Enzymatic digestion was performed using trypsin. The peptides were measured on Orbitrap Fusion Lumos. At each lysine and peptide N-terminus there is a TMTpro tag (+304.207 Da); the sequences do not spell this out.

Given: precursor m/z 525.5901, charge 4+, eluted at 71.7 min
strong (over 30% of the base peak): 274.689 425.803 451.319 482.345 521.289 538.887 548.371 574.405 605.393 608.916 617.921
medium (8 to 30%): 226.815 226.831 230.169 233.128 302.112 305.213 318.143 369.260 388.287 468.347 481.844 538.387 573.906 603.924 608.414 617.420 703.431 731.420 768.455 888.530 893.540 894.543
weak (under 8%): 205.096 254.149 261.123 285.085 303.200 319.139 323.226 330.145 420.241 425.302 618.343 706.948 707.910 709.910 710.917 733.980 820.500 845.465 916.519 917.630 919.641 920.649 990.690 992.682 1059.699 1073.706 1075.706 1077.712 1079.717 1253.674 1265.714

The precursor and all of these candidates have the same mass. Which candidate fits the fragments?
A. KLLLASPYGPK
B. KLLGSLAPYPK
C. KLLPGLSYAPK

(A)

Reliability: firm, 99%
Fragment assignments: 233.128 internal PY-CO | 261.123 internal PY | 274.689 y2++ | 303.200 y3++ | 305.213 cleaved tag | 318.143 internal PYG | 369.260 b1++ | 425.803 b2++ | 451.319 y1 | 482.345 b3++ | 538.887 b4++ | 548.371 y2 | 574.405 b5++ | 605.393 y3 | 608.916 b6-H2O++ | 617.921 b6++ | 768.455 y4